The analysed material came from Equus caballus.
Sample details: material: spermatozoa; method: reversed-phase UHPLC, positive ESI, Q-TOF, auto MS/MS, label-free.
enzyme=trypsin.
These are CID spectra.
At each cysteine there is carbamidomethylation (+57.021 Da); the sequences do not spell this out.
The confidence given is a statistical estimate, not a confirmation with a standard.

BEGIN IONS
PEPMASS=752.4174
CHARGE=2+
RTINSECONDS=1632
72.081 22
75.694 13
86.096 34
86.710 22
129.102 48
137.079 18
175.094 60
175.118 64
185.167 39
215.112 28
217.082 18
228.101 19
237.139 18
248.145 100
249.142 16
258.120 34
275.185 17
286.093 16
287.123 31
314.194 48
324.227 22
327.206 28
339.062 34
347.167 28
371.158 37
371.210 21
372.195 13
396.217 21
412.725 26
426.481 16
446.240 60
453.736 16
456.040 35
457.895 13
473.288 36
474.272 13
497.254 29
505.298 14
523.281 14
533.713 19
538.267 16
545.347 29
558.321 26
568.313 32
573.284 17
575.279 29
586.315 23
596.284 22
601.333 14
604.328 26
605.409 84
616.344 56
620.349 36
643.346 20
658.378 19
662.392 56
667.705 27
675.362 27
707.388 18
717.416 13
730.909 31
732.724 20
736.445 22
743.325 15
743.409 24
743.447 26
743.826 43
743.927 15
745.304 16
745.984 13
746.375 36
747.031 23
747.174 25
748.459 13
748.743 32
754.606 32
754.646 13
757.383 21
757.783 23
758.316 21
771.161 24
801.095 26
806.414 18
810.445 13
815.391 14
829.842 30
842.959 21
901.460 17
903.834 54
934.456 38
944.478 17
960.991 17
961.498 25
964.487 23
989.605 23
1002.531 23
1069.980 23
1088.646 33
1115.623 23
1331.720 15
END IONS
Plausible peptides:
- QFLLTNLVEVDGR	98%
Modified residues: none; Molecular formula: C67H110N18O21; Share of listed intensity explained: 17%; Bond coverage: 7 of 12; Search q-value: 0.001; Species: Equus caballus; Measured neutral mass: 1502.820 Da; Order taken from the database: Q1-L3, N6-V8, D11-G12
Fragment annotation: 175.118: y1, 347.167: y3, 446.240: y4, 575.279: y5, 901.460: y8, 1002.531: y9, 1115.623: y10, 215.112: y2-NH3, 258.120: b2-H2O, 371.210: b3-H2O, 372.195: b3-NH3, 586.315: b5-NH3, 743.409: precursor-H2O 2+, 72.081: imm V, 86.096: imm L/I